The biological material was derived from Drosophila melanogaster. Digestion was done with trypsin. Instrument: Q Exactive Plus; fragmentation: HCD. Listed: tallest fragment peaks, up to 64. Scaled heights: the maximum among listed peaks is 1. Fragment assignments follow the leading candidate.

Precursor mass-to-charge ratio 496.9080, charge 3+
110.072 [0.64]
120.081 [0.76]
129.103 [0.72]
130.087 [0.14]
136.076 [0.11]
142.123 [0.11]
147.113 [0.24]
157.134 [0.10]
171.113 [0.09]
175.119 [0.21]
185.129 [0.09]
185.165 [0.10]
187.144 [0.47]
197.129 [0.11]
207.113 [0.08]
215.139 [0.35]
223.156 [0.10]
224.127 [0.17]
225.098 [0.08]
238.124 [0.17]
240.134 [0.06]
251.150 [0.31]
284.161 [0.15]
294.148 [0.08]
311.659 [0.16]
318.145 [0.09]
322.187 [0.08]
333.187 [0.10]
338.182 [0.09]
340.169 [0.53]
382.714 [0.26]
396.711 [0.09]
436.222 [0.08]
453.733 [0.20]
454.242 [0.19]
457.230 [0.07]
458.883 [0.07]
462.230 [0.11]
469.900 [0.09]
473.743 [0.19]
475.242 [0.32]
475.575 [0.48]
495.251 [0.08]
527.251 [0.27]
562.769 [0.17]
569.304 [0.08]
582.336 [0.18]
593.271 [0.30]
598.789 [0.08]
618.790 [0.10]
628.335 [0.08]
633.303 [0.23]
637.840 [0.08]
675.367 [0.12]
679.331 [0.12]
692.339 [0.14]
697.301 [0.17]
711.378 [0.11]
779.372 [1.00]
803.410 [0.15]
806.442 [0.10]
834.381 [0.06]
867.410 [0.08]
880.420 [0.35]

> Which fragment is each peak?
m/z 147.11: y1
m/z 294.15: y2
m/z 436.22: y4
m/z 697.30: y6
m/z 867.41: y8
m/z 251.15: b2
m/z 338.18: b3
m/z 475.24: b4
m/z 238.12: b4 2+
m/z 311.66: b5 2+
m/z 679.33: b6
m/z 340.17: b6 2+
m/z 396.71: b7 2+
m/z 453.73: b8 2+
m/z 527.25: b9 2+
m/z 562.77: b10 2+
m/z 129.10: y1-H2O
m/z 130.09: y1-NH3
m/z 633.30: y6-CH4SO
m/z 803.41: y8-CH4SO
m/z 457.23: b4-H2O
m/z 223.16: a2
m/z 475.58: parent-CH4SO 3+
m/z 110.07: immonium H
m/z 120.08: immonium F

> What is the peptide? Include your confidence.
* HLSHFGINM[Oxidation]AAM[Oxidation]K | near certain

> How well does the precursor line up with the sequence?
Error +0.6 ppm vs. calculated m/z 496.9077.

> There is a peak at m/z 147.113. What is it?
At m/z 147.113 the ion is y1, which denotes the last residue (K), charge 1+.

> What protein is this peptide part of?
Ubiquitin carboxyl-terminal hydrolase (Usp5, Q9VZU7), residues 281 to 293.

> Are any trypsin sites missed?
No missed cleavages.